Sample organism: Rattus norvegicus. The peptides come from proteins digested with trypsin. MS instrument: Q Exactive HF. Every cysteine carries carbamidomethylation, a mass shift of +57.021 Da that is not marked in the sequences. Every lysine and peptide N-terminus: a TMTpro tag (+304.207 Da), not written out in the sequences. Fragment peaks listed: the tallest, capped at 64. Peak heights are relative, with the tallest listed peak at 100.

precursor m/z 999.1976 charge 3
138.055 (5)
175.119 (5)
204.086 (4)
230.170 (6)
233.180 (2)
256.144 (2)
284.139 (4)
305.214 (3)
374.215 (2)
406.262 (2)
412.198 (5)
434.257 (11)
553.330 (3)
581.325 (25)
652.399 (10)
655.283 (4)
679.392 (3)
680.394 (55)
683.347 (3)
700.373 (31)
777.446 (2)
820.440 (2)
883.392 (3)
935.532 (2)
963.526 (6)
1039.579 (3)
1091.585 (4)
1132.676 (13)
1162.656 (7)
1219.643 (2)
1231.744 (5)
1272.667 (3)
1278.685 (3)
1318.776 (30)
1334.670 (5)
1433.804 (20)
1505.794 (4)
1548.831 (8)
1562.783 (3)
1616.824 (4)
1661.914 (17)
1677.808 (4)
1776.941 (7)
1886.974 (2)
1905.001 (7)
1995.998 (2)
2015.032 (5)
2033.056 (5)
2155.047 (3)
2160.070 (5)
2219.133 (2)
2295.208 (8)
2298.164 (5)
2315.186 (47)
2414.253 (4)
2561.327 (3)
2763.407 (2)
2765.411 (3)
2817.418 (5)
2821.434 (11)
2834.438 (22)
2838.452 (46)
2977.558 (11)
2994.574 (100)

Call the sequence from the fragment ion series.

The precursor m/z of 999.1976 at charge 3+ translates to a neutral mass of 2994.571 Da.

y fragments, read from the C-terminus, starting with one water and one proton (19.018):
y1 175.119: +156.101 = R
y3 374.215: +199.096 = perhaps A + Q (order unknown)
y? 700.373: +326.158 = a gap, not read here
y? 1132.676: +432.303 = K(+304.21)
y? 1231.744: +99.068 = V
y? 1318.776: +87.032 = S
y? 1433.804: +115.028 = D
y? 1548.831: +115.027 = D
y? 1661.914: +113.083 = L/I
y? 1776.941: +115.027 = D
y? 1905.001: +128.060 = Q
y? 2033.056: +128.055 = Q
y? 2219.133: +186.077 = W
From: last y ion; to: whole peptide (MH+); difference: 776.45 = a gap, not read here

b ladder (N-terminus first), start = proton (1.007):
b1 434.257: +433.250 = E with the terminal +304.21
b2 581.325: +147.068 = F
b3 680.394: +99.069 = V
b4 777.446: +97.052 = P
b5 963.526: +186.080 = W
b6 1091.585: +128.059 = Q
b7 1219.643: +128.058 = Q
b8 1334.670: +115.027 = D
b10 1562.783: +228.113 = perhaps D + L/I, or E + V, or M + P (order unknown)
b11 1677.808: +115.025 = D

Together the steps give EFVPWQQDLDDSVK[gap 326.158][gap 199.096]R, with each open stretch written as its mass. L is written for L/I.

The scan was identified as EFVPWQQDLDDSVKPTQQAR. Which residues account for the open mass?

- PTQ: calculated 326.159, observed 326.158
- QA: calculated 199.096, observed 199.096
The whole peptide comes to 2994.570 Da, against 2994.571 measured.

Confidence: 99%
What each peak is: b(3) at 680.394; y(6) at 700.373; y(9) at 1318.776; b(2) at 581.325; y(10) at 1433.804; y(12) at 1661.914; y(7) at 1132.676; b(1) at 434.257; a(3) at 652.399; y(11) at 1548.831; y(13) at 1776.941; y(14) at 1905.001; b(5) at 963.526; y(1) at 175.119; y(15) at 2033.056; y(15)-H2O at 2015.032; b(8) at 1334.670; y(17)-H2O at 2298.164; y(8) at 1231.744; int(PWQ) at 412.198; int(PWQQD) at 655.283; b(6) at 1091.585; b(11) at 1677.808; int(PW) at 284.139; whole tag at 305.214; y(19)-H2O++ at 1272.667; a(2) at 553.330; b(10) at 1562.783; y(6)-NH3 at 683.347; b(7) at 1219.643; y(16) at 2219.133; a(5) at 935.532; int(PW-CO) at 256.144; y(3) at 374.215; y(14)-H2O at 1886.974; b(4) at 777.446; a(1) at 406.262